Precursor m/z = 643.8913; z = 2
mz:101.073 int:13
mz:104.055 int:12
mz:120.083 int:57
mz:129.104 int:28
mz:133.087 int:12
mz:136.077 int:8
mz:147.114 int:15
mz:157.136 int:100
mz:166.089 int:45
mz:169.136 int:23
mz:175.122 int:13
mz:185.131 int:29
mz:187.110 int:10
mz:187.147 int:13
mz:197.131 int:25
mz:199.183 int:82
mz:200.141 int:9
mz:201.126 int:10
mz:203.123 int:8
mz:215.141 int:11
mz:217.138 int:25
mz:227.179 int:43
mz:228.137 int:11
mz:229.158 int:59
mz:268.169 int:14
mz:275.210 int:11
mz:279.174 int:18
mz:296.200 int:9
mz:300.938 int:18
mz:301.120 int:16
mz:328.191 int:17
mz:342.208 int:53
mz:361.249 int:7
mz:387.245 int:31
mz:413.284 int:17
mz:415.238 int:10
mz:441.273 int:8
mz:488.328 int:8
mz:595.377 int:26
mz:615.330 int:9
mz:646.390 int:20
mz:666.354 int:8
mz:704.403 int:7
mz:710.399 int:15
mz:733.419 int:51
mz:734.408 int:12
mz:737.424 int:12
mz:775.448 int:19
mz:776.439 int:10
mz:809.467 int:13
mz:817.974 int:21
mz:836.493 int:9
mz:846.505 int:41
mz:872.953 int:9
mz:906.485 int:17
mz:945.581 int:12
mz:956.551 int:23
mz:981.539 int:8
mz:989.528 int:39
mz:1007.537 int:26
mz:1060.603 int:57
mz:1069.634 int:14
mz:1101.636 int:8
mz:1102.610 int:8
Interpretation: LLDVLSGLDTLK [confident]
Molecular formula: C58H103N13O19; Theoretical neutral mass: 1285.7493 Da; Error: +14.5 ppm; Explained intensity: 33%; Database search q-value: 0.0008; From protein: Adenylosuccinate synthetase (purA, A0A1D2LGJ9); Residues: 330-341; Measured neutral mass: 1285.768 Da; Order taken from the database: G7-D9, T10-L11
Assigned peaks:
mz:101.073 int:13 "unassigned"
mz:104.055 int:12 "unassigned"
mz:120.083 int:57 "unassigned"
mz:129.104 int:28 "y1-H2O"
mz:133.087 int:12 "unassigned"
mz:136.077 int:8 "unassigned"
mz:147.114 int:15 "y1"
mz:157.136 int:100 "unassigned"
mz:166.089 int:45 "unassigned"
mz:169.136 int:23 "unassigned"
mz:175.122 int:13 "unassigned"
mz:185.131 int:29 "unassigned"
mz:187.110 int:10 "unassigned"
mz:187.147 int:13 "unassigned"
mz:197.131 int:25 "unassigned"
mz:199.183 int:82 "a2"
mz:200.141 int:9 "unassigned"
mz:201.126 int:10 "unassigned"
mz:203.123 int:8 "unassigned"
mz:215.141 int:11 "unassigned"
mz:217.138 int:25 "unassigned"
mz:227.179 int:43 "b2"
mz:228.137 int:11 "unassigned"
mz:229.158 int:59 "unassigned"
mz:268.169 int:14 "unassigned"
mz:275.210 int:11 "unassigned"
mz:279.174 int:18 "unassigned"
mz:296.200 int:9 "unassigned"
mz:300.938 int:18 "unassigned"
mz:301.120 int:16 "unassigned"
mz:328.191 int:17 "int(LDV)"
mz:342.208 int:53 "b3"
mz:361.249 int:7 "y3"
mz:387.245 int:31 "unassigned"
mz:413.284 int:17 "a4"
mz:415.238 int:10 "y8-NH3++"
mz:441.273 int:8 "b4"
mz:488.328 int:8 "unassigned"
mz:595.377 int:26 "unassigned"
mz:615.330 int:9 "unassigned"
mz:646.390 int:20 "y6"
mz:666.354 int:8 "unassigned"
mz:704.403 int:7 "unassigned"
mz:710.399 int:15 "unassigned"
mz:733.419 int:51 "y7"
mz:734.408 int:12 "unassigned"
mz:737.424 int:12 "unassigned"
mz:775.448 int:19 "unassigned"
mz:776.439 int:10 "unassigned"
mz:809.467 int:13 "unassigned"
mz:817.974 int:21 "unassigned"
mz:836.493 int:9 "unassigned"
mz:846.505 int:41 "y8"
mz:872.953 int:9 "unassigned"
mz:906.485 int:17 "unassigned"
mz:945.581 int:12 "y9"
mz:956.551 int:23 "unassigned"
mz:981.539 int:8 "unassigned"
mz:989.528 int:39 "unassigned"
mz:1007.537 int:26 "unassigned"
mz:1060.603 int:57 "y10"
mz:1069.634 int:14 "unassigned"
mz:1101.636 int:8 "unassigned"
mz:1102.610 int:8 "unassigned"

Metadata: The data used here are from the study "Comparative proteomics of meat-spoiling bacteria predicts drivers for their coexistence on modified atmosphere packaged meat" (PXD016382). Sample details: material: bacterial cells; medium: meat simulation medium; time: exponential growth phase. Proteolysis was carried out with trypsin. The mass spectrometer used was Q Exactive HF-X, with HCD as the fragmentation method.